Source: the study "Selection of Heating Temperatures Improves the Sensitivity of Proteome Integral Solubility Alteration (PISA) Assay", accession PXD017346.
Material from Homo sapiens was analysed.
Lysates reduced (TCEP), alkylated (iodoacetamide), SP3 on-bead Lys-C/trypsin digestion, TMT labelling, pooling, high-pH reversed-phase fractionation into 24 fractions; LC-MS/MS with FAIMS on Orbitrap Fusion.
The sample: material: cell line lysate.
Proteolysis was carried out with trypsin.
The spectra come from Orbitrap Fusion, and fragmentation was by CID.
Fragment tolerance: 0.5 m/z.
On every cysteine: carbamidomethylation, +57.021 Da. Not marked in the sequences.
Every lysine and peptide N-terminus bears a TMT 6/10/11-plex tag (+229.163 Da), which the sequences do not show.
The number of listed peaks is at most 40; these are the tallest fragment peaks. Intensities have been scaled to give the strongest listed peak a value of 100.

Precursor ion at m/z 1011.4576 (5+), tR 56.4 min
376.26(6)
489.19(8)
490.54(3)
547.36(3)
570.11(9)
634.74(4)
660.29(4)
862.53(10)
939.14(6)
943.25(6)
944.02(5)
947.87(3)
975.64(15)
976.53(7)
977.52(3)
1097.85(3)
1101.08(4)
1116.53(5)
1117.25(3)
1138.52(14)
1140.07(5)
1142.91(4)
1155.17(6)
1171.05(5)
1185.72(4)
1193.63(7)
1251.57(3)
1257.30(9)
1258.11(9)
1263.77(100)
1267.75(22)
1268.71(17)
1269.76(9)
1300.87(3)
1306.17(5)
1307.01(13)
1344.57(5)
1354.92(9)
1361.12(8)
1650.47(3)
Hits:
1) FVAISDLYEPIDDGCESQVFCSCSYDATTHFETTCNDIK | 90%
Modifications: only the fixed ones; Formula: C212[13C]8H328N50[15N]2O76S4; Calculated monoisotopic mass: 5052.2492 Da; Error: +0.5 ppm; Explained intensity: 38%; Cleavages seen: 10 of 38; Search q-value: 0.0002; Protein match: Rab GDP dissociation inhibitor alpha (GDI1, P31150); Position in protein: 380-418; Species: Homo sapiens; Order taken from the database: F1-A3, S5-D6, P10-F20, C21-T33, T34-D37
Marked peaks:
y1+ 376.26
y2+ 489.19
y6++ 490.54
b3+ 547.36
b8++ 570.11
b4+ 660.29
b6+ 862.53
b7+ 975.64
b7+ 13C 976.53
b8+ 1138.52
y30-H2O+++ or y30-NH3+++ 1257.30
b20++ 1258.11
b9+ 1267.75
b9+ 13C 1268.71
y31+++ 1306.17